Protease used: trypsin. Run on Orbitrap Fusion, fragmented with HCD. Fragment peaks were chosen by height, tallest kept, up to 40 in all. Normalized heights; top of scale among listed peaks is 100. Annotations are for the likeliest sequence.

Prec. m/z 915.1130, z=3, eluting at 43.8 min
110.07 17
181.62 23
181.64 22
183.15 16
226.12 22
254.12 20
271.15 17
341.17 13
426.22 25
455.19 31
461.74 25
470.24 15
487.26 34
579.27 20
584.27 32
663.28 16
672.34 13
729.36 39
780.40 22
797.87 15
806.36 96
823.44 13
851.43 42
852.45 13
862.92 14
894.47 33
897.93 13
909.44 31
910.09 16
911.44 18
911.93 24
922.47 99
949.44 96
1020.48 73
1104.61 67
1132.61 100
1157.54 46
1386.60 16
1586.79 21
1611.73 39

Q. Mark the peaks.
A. 1132.61 [b_11], 922.47 [b_9], 806.36 [y_16++], 949.44 [y_10], 1020.48 [y_11], 1104.61 [a_11], 1157.54 [y_12], 851.43 [b_8], 1611.73 [y_16], 729.36 [y_8], 487.26 [y_5], 894.47 [a_9], 584.27 [b_5], 909.44 [parent-NH3+++], 455.19 [internal PQND], 461.74 [b_9++], 426.22 [b_8++], 226.12 [internal PQ], 780.40 [b_7], 1586.79 [b_15], 579.27 [y_12++], 254.12 [b_2-NH3], 911.44 [y_18++], 271.15 [b_2], 110.07 [imm. H], 663.28 [internal PQNDHA], 1386.60 [y_14], 470.24 [y_5-NH3], 672.34 [y_7], 341.17 [b_6++], 823.44 [a_8]

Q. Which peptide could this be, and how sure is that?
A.
* NRPSEPVAAPLPQNDHAGYGGQPAGSR 0.99

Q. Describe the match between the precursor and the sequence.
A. With a calculated m/z of 915.1147, the error comes to -1.8 ppm.

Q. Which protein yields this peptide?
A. DEAD-box ATP-dependent RNA helicase 11 (RH11, Q8LA13), residues 29 to 55 (other genes whose proteins hold it: 1).